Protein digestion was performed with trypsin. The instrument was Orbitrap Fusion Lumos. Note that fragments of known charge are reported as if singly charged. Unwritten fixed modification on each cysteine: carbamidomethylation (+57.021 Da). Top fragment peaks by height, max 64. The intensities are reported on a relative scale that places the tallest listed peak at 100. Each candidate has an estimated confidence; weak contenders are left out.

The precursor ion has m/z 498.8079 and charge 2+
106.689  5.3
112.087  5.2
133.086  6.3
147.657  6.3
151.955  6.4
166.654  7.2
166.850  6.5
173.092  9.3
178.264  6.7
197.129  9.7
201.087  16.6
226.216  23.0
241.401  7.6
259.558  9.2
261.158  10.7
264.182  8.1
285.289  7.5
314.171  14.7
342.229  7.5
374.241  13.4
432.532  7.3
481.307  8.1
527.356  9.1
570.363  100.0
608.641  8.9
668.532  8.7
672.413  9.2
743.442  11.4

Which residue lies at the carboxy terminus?
Lysine, K.

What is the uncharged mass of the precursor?
The calculation (m/z − 1.00728) × 2 returns 995.601 Da.

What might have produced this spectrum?
* EALIPVINK - 0.98

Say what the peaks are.
m/z 570.36: y5
m/z 201.09: b2
m/z 314.17: b3
m/z 374.24: y3
m/z 261.16: y2
m/z 197.13: internal PV
m/z 173.09: a2
m/z 342.23: y6(2+)

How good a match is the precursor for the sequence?
theoretical_mz=498.8080; error=-0.3 ppm.

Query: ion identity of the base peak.
That's y5 at m/z 570.363, in other words the last 5 residues (PVINK), charge 1+.

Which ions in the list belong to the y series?
y2, y3, y5 and y6.

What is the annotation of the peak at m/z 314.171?
The identity of the m/z 314.171 peak is b3: the first 3 residues (EAL), charge 1+.